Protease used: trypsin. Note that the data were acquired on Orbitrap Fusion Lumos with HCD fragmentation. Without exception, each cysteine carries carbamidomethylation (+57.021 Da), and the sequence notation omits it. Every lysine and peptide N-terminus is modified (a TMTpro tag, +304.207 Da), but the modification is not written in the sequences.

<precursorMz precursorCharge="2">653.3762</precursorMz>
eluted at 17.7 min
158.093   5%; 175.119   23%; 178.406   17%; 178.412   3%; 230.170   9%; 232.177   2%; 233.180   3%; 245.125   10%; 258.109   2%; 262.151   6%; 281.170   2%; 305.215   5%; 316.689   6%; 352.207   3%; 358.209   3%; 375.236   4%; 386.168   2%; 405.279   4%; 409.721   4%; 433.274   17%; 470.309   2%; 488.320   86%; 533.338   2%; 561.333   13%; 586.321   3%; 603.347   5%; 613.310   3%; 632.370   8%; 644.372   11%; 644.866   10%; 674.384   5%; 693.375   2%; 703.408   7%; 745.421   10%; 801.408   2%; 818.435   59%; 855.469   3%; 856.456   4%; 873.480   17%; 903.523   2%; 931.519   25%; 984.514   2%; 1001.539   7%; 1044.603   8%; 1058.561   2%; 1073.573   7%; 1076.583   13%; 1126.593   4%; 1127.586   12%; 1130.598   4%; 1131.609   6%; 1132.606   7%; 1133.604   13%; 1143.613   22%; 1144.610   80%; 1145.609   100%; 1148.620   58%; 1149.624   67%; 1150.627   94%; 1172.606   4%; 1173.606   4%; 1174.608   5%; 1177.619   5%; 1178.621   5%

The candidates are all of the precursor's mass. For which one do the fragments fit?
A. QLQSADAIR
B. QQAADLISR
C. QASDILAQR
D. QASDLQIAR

Chosen: B (QQAADLISR). The b and y ion matches total 3 for A, 15 for B, 4 for C and 4 for D.

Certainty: 99%
Identified fragments: 158.093 [y1-NH3], 175.119 [y1], 245.125 [y2-NH3], 258.109 [int(AAD)], 262.151 [y2], 305.215 [whole tag], 358.209 [y3-NH3], 375.236 [y3], 386.168 [int(QAAD)], 405.279 [a1], 433.274 [b1], 470.309 [y4-H2O], 488.320 [y4], 533.338 [a2], 561.333 [b2], 586.321 [y5-NH3], 603.347 [y5], 632.370 [b3], 644.372 [parent-H2O²⁺], 644.866 [parent-NH3²⁺], 674.384 [y6], 703.408 [b4], 745.421 [y7], 801.408 [b5-NH3], 818.435 [b5], 855.469 [y8-H2O], 856.456 [y8-NH3], 873.480 [y8], 903.523 [a6], 931.519 [b6], 1044.603 [b7]